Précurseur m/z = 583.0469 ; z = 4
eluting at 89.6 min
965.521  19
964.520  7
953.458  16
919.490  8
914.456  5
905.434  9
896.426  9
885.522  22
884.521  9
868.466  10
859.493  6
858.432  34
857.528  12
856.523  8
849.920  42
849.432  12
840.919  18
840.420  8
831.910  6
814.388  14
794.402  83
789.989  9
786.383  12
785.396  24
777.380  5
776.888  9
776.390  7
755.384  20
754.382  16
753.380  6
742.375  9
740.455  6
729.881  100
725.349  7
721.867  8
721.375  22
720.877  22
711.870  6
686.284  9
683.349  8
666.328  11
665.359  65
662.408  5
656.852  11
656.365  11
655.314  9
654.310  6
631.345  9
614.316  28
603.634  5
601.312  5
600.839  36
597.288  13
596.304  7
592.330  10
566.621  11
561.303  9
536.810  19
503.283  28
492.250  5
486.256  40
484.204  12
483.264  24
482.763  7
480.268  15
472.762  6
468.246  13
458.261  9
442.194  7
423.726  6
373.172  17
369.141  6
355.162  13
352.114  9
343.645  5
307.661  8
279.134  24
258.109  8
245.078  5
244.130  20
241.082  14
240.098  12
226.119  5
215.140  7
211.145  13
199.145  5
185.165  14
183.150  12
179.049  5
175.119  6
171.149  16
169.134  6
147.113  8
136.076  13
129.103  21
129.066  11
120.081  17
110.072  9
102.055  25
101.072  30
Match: KDELQQEEEQLLREEREK [0.99]
Calculated mass: 2328.1557 Da
Error: +1.2 ppm
Intensity explained: 55%
Protein: Trichohyalin (TCHH, Q07283)
Position in protein: 1023-1040
Neutral mass: 2328.158 Da
Stretches of unproven order: K1-D2, R13-E14, E15-E17
Fragment annotation: 101.07 = Imm-Q, 102.06 = Imm-E, 129.10 = y1-H2O, 147.11 = y1, 226.12 = b2-H2O, 240.10 = int. QE-H2O, 244.13 = b2, 245.08 = int. DE, 258.11 = int. QE, 307.66 = b5++, 355.16 = b3-H2O, 373.17 = b3, 423.73 = y6++, 458.26 = a4, 468.25 = b4-H2O, 480.27 = y7++, 486.26 = b4, 536.81 = y8++, 561.30 = y4, 592.33 = y9-NH3++, 596.30 = b5-H2O, 597.29 = b5-NH3, 600.84 = y9++, 614.32 = b5, 656.85 = y10-NH3++, 665.36 = y10++, 720.88 = y11-H2O++, 721.38 = y11-NH3++, 725.35 = b6-NH3, 729.88 = y11++, 742.38 = b6, 785.40 = y12-H2O++, 794.40 = y12++, 849.43 = y13-H2O++, 849.92 = y13-NH3++, 858.43 = y13++

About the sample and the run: Organism of origin: Homo sapiens. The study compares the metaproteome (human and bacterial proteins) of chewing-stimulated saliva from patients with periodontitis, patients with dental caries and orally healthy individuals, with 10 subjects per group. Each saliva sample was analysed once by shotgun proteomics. Sample details: material: stimulated saliva; extract: LysC and trypsin digest; method: nano-LC C18 reversed phase, Q Exactive HF, top12 DDA HCD. Proteolytic enzyme: trypsin. The method of fragmentation was HCD.